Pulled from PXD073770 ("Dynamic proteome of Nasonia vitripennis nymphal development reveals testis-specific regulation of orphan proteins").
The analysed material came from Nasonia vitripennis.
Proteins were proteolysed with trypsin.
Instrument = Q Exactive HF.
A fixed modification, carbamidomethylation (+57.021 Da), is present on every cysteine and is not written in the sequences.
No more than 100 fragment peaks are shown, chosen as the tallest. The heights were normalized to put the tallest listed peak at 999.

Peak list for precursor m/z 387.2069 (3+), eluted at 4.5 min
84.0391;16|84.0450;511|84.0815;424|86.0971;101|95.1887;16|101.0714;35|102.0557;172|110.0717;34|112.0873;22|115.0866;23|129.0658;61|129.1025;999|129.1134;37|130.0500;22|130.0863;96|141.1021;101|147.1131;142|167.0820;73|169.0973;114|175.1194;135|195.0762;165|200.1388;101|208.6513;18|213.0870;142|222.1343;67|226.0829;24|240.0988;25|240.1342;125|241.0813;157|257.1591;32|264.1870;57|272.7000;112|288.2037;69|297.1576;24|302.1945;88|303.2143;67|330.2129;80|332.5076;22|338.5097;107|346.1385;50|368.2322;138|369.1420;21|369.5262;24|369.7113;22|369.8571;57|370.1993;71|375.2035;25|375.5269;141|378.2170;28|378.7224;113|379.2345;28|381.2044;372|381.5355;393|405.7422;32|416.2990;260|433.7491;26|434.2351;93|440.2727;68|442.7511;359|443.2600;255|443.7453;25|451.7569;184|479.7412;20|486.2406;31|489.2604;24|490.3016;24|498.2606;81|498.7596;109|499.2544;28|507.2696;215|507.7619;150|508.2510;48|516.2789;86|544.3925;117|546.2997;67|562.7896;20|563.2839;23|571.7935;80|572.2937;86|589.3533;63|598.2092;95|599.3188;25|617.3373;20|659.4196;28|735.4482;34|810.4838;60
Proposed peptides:
1) QEENDKLRK: high
Modified residues: none | Chemical formula: C47H82N16O18 | Theoretical neutral mass: 1158.5993 Da | Residues the ladder does not order: E3-N4
Marked peaks: imm E-H2O = 84.0450, imm K-NH3 = 84.0815, imm L/I = 86.0971, a1 = 101.0714, imm E = 102.0557, imm R-NH3 = 112.0873, y1-H2O = 129.1025, imm R = 129.1134, y1-NH3 = 130.0863, y1 = 147.1131, y3-NH3(2+) = 200.1388, y3(2+) = 208.6513, b2-H2O = 240.0988, b2-NH3 = 241.0813, y4-NH3(2+) = 264.1870, y4(2+) = 272.7000, y2 = 303.2143, y5(2+) = 330.2129, b3-H2O = 369.1420, y6-NH3(2+) = 378.7224, precursor-H2O(3+) = 381.2044, precursor-NH3(3+) = 381.5355, y3 = 416.2990, y7-H2O(2+) = 442.7511, y7(2+) = 451.7569, y8-H2O(2+) = 507.2696, y8-NH3(2+) = 507.7619, y8(2+) = 516.2789, y4 = 544.3925, b5-H2O = 598.2092, y5 = 659.4196